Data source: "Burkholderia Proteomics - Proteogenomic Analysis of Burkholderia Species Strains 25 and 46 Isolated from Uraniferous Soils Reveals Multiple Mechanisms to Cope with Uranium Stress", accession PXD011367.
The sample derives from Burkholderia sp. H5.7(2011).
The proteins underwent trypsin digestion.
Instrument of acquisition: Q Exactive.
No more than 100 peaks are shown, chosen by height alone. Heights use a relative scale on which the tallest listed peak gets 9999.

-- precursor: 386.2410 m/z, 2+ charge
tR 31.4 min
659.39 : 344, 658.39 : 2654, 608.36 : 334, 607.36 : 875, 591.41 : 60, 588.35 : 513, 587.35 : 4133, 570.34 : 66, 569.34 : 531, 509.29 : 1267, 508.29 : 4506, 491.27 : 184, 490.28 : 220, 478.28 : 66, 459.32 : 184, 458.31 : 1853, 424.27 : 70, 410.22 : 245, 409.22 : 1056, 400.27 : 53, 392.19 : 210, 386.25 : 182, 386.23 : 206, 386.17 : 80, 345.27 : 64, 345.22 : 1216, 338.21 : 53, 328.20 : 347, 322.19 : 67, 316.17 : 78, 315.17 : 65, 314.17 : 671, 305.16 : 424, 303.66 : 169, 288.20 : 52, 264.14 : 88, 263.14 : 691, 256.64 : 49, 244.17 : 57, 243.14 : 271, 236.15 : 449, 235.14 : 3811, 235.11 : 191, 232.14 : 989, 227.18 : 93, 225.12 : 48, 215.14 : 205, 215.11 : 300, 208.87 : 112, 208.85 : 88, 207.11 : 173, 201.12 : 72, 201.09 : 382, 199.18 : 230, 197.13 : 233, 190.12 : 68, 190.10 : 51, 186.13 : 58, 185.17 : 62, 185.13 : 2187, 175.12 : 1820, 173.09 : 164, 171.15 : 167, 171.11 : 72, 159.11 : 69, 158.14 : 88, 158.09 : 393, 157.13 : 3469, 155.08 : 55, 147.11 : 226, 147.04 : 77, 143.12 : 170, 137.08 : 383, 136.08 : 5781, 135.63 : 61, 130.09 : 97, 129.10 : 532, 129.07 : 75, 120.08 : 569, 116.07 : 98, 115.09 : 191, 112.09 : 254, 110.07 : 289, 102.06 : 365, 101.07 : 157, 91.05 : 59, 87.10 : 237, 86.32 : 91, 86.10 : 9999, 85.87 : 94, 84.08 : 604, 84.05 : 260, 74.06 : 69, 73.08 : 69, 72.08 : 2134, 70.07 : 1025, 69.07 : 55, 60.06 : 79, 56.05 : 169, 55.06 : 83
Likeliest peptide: LAELLGR
Certainty: very strong, 99%
Molecular formula: C34H62N10O10
Intensity explained: 53%
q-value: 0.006
Stretches of unproven order: none
Ions assigned:
  84.05 E-H2O immonium
  86.10 L/I immonium
  87.10 L/I immonium+i
  102.06 E immonium
  112.09 R-NH3 immonium
  143.12 LG-CO internal
  157.13 a2
  158.09 y1-NH3
  158.14 a2+i
  171.11 LG internal
  173.09 AE-CO internal
  175.12 y1
  185.13 b2
  199.18 LL-CO internal
  201.09 AE internal
  215.11 y2-NH3
  215.14 EL-CO internal
  225.12 EL-H2O internal
  227.18 LL internal
  232.14 y2
  243.14 EL internal
  314.17 b3
  328.20 y3-NH3
  345.22 y3
  458.31 y4
  459.32 y4+i
  569.34 y5-H2O
  587.35 y5
  588.35 y5+i
  658.39 y6
  659.39 y6+i